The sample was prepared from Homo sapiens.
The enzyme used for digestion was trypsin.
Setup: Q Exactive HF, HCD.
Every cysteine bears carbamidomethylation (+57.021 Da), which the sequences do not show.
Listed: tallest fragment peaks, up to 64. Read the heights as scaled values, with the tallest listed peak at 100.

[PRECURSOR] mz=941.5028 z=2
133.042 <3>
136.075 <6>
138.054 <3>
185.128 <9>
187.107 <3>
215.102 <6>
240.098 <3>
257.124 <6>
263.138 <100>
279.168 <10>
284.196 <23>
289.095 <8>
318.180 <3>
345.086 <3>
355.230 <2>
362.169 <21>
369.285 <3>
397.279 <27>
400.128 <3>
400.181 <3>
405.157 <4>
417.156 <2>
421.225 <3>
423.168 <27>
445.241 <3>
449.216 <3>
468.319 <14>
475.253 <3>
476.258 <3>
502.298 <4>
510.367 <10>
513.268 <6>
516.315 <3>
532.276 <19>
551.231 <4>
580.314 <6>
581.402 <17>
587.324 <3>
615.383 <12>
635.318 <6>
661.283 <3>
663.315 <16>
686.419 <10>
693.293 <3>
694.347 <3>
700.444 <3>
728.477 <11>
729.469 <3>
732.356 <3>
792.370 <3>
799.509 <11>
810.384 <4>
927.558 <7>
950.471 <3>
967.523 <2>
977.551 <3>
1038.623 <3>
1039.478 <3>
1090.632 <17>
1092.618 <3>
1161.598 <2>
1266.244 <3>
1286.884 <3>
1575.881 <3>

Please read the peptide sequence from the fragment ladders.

Since the precursor at m/z 941.5028 has charge 2+, its neutral mass is 1880.991 Da.

Stepping through the y ions from the C-terminus, beginning from water plus a proton (19.018):
y2 263.138: +244.120 = a gap that fits F + P, or L/I + M (order open)
y3 423.168: +160.030 = C(+57.02)
y4 551.231: +128.063 = Q
y6 792.370: +241.139 = a gap that fits L/I + Q (order open)
Between the last y ion and the whole peptide (MH+): 1089.63 = a stretch of undetermined residues

b series | from N-terminus | start H+ (1.007):
b2 185.128: +184.121 = a gap that fits A + L/I (order open)
b3 284.196: +99.068 = V
b4 397.279: +113.083 = L/I
b5 510.367: +113.088 = L/I
b6 581.402: +71.035 = A
b7 728.477: +147.075 = F
b8 799.509: +71.032 = A
b9 927.558: +128.049 = Q
b10 1090.632: +163.074 = Y

Together the steps give {184.121}VLLAFAQY{241.139}QC{244.120}, with each open stretch written as its mass. Each L may be isoleucine.

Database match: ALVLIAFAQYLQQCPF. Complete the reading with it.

184.121 = AL (calculated 184.121)
241.139 = LQ (calculated 241.143)
244.120 = PF (calculated 244.121)
Its calculated mass is 1880.986 Da, and the precursor gives 1880.991.

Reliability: 0.99
Fragment ions: 263.138 (y2), 423.168 (y3), 551.231 (y4), 792.370 (y6), 185.128 (b2), 284.196 (b3), 397.279 (b4), 510.367 (b5), 581.402 (b6), 728.477 (b7), 799.509 (b8), 927.558 (b9), 1090.632 (b10), 405.157 (y3-H2O), 369.285 (a4), 257.124 (internal-QQ), 289.095 (internal-QC), 417.156 (internal-QQC), 133.042 (immonium C(cam)), 136.075 (immonium Y)